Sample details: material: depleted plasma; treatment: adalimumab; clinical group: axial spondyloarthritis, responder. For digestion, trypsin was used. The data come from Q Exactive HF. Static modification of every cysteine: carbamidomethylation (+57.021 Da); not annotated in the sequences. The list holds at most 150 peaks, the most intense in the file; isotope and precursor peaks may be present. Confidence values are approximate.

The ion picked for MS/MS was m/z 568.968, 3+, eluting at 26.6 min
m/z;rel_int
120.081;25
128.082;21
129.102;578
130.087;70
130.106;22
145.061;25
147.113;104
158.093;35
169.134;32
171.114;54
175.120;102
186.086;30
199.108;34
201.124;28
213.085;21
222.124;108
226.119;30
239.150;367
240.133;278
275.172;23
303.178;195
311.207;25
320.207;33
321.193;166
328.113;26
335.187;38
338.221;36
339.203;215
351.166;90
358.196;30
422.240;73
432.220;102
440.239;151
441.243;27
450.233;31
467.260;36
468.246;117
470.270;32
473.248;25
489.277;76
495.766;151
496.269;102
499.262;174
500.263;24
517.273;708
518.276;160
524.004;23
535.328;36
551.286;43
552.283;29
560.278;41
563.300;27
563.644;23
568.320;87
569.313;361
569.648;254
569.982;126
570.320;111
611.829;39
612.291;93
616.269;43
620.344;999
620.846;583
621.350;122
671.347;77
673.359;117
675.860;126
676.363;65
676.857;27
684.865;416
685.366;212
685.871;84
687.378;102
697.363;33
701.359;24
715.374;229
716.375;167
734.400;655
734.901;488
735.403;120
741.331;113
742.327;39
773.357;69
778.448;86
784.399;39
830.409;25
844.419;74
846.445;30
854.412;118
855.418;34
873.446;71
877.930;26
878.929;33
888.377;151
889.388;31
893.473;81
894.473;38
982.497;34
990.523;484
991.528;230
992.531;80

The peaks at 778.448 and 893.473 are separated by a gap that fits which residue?
The separation is 115.025, consistent with aspartate (D) at residue mass 115.027.

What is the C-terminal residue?
The residue is lysine (K).

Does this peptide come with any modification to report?
None to report.

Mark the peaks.
147.113 y1 +K, 275.172 y2 +Q, 422.240 y3 +F, 535.328 y4 +L, 778.448 y6 +DK, 893.473 y7 +D, 990.523 y8 +P, 495.766 y8++, 517.273 b5, 715.374 b7 +PT, 129.102 y1-H2O, 130.087 y1-NH3, 499.262 b5-H2O, 697.363 b7-H2O, 489.277 a5, 687.378 a7, 563.300 parent-NH3+++, 328.113 internal PDD, 120.081 immonium F, 130.106 y1-H2O M+1, 496.269 y8++ M+1, 500.263 b5-H2O M+1, 518.276 b5 M+1, 716.375 b7 M+1, 894.473 y7 M+1, 991.528 y8 M+1, 992.531 y8 M+2

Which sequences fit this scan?
RTASTPTPDDKLFQK (0.99)

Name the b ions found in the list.
b5 and b7.